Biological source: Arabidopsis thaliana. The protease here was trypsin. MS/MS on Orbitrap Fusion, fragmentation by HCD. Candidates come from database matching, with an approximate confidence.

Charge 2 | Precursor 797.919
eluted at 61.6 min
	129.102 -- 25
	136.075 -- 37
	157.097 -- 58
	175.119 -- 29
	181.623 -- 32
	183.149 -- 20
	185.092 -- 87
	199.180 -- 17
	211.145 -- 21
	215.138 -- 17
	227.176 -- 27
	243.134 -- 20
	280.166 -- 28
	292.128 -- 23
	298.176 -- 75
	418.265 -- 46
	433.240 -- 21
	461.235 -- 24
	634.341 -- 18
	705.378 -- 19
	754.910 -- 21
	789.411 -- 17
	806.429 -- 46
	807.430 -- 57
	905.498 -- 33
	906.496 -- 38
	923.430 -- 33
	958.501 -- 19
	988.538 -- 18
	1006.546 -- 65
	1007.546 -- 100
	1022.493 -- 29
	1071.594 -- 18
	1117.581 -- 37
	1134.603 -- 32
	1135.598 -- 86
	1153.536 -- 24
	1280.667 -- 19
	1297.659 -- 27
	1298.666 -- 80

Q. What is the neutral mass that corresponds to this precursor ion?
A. A neutral mass of 1593.823 Da follows from (m/z − 1.00728) × 2.

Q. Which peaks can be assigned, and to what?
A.
y4: 418.265
y6: 634.341
y7: 705.378
y8: 806.429
y9: 905.498
y10: 1006.546
y11: 1134.603
y12: 1297.659
b2: 185.092
b3: 298.176
b4: 461.235
b7: 789.411
y1-H2O: 129.102
y10-H2O: 988.538
y11-NH3: 1117.581
b3-H2O: 280.166
a2: 157.097
internal-PI-CO: 183.149
internal-PI: 211.145
internal-TI: 215.138
internal-YQ: 292.128
imm Y: 136.075
y9+i: 906.496

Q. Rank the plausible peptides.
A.
1. SPIYQTVTATDGTIK	almost certain, 99%

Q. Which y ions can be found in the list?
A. y4, y6, y7, y8, y9, y10, y11 and y12.

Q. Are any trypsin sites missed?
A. No.